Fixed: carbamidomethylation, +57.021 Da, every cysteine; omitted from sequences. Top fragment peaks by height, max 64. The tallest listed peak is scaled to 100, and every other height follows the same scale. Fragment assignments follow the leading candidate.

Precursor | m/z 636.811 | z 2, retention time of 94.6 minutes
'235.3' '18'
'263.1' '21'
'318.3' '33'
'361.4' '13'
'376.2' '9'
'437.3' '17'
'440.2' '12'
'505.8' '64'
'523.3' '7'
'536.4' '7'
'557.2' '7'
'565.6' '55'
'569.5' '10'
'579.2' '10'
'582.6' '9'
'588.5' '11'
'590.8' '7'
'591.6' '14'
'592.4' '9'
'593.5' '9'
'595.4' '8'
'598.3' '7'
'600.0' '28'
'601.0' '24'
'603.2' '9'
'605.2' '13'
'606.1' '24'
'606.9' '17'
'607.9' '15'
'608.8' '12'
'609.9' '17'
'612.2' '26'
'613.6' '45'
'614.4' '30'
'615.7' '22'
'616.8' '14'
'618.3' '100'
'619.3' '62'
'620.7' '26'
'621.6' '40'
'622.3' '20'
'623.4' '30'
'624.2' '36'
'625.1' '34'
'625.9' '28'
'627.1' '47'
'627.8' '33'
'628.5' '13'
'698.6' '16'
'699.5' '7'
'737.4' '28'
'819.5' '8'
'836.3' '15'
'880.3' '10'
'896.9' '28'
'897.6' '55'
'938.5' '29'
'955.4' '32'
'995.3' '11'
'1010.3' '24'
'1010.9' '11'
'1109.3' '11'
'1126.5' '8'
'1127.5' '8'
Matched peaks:
y4	437.3
y5 +W	623.4
y6 +N	737.4
y7 +C	897.6
y8 +I	1010.3
y8++	505.8
b2 +DF	263.1
b3 +I	376.2
b4 +C	536.4
b6 +NW	836.3
y7-NH3	880.3
b6-NH3	819.5
a2	235.3
prec-H2O++	627.8
Putative IDs:
1. DFICNWLGNK(+6.02) (confidence 0.99)
Modifications: a heavy SILAC label on K10 | Molecular formula: C51[13C]6H83N15O16S | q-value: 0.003 | Source protein: Carboxypeptidase Y (PRC1, P00729) | Taxon: Saccharomyces cerevisiae | Observed mass: 1271.607 Da | Order not shown by the fragments: D1-F2, L7-K10

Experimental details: The specimen is from Saccharomyces cerevisiae. Sample conditions: material: mother cells; treatment: alpha-factor synchronization; time: one cell cycle after G1 release; fraction: fraction 7. Enzymatic digestion was performed using trypsin. Tandem mass spectra were obtained on LTQ Orbitrap. Fragment tolerance: 0.5 m/z.